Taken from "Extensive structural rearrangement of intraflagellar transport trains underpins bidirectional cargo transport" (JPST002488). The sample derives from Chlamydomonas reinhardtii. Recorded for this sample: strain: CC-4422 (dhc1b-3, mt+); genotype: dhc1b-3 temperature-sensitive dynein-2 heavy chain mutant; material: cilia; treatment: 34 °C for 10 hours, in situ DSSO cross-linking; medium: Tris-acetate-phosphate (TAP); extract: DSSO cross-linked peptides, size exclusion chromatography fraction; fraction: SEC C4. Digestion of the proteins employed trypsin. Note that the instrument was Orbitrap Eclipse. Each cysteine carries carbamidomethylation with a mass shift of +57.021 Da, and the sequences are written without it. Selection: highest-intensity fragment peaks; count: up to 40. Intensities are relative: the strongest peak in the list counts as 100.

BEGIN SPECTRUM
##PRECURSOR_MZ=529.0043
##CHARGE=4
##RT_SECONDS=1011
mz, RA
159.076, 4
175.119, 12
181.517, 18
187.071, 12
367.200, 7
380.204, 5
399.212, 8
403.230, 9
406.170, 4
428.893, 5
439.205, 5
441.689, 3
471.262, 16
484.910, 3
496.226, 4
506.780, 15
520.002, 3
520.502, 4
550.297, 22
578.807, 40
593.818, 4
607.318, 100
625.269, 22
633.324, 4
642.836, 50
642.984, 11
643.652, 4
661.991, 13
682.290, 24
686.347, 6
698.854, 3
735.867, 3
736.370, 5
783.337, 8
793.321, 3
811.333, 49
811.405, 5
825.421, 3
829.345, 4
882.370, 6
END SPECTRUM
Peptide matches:
1. EGGGRGEGEAGGSAVRPADLDR (99%)
Chemical formula: C83H137N31O34 | Monoisotopic mass: 2111.9944 Da | Bonds covered: 12 of 21 | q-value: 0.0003 | From protein: Uncharacterized protein (CHLRE_05g234640v5, A0A2K3DSM6) | Protein's organism: Chlamydomonas reinhardtii | Observed mass: 2111.988 Da
Ions assigned: 175.119 -> y_1; 403.230 -> y_3; 686.347 -> y_6; 471.262 -> y_8++; 506.780 -> y_9++; 550.297 -> y_10++; 367.200 -> y_10+++; 578.807 -> y_11++; 607.318 -> y_12++; 642.836 -> y_13++; 428.893 -> y_13+++; 735.867 -> y_15++; 642.984 -> y_20+++; 661.991 -> y_21+++; 187.071 -> b_2; 829.345 -> b_9; 825.421 -> y_7-NH3; 439.205 -> b_5-H2O; 496.226 -> b_6-H2O; 625.269 -> b_7-H2O; 682.290 -> b_8-H2O; 811.333 -> b_9-H2O; 406.170 -> b_9-H2O++; 882.370 -> b_10-H2O; 441.689 -> b_10-H2O++; 159.076 -> a_2; 736.370 -> y_15++ isotope